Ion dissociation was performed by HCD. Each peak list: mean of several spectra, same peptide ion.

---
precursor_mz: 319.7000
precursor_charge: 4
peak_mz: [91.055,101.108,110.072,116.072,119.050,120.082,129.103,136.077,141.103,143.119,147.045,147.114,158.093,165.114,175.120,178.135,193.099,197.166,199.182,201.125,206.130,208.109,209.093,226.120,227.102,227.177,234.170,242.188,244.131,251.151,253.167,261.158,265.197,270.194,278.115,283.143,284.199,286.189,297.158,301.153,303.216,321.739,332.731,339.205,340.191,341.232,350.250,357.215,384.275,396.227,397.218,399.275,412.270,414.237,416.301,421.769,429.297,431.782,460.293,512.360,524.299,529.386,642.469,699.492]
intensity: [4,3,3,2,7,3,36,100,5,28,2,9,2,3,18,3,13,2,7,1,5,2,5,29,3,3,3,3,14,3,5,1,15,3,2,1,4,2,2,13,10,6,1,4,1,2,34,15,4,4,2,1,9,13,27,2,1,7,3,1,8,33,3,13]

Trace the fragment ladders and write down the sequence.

The 4+ precursor at m/z 319.7000 corresponds to a neutral mass of 1274.771 Da.

Here is the y series, read from the C-terminus and starting from water plus a proton (19.018):
y1 175.120: +156.102 = R
y2 303.216: +128.096 = K
y3 416.301: +113.085 = L/I
y4 529.386: +113.085 = L/I
y5 642.469: +113.083 = L/I
y6 699.492: +57.023 = G
Final y -> MH+: 576.29 = an unassigned stretch

The b ladder begins at 1.007 (a proton) and is read from the N-terminus:
b2 244.131: +243.124 = a gap that fits D + K, or R + S (order open)
b3 357.215: +113.084 = L/I
b4 414.237: +57.022 = G

The complement of y 699.492 lies 163.06 from b 414.237: Y

Sequence with mass gaps: {243.124}LGYGLLLKR. Any L could be I.

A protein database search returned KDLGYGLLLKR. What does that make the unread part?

243.124: KD, 243.122 by calculation
The whole peptide comes to 1274.771 Da, against 1274.771 measured.

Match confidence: very high, 99%
Fragment annotation: y1+ at 175.120; y2+ at 303.216; y3+ at 416.301; y4+ at 529.386; y4++ at 265.197; y5+ at 642.469; y5++ at 321.739; y6+ at 699.492; y6++ at 350.250; y7++ at 431.782; y8++ at 460.293; b2+ at 244.131; b3+ at 357.215; b4+ at 414.237; y1-NH3+ at 158.093; y2-NH3+ at 286.189; y3-NH3+ at 399.275; y4-NH3+ at 512.360; b2-H2O+ at 226.120; b2-NH3+ at 227.102; b3-H2O+ at 339.205; b3-NH3+ at 340.191; b4-H2O+ at 396.227; a1+ at 101.108; int(LL-CO) at 199.182; int(LL) at 227.177; int(LK) at 242.188; int(GYG) at 278.115; int(GLL) at 284.199; Imm-Y at 136.077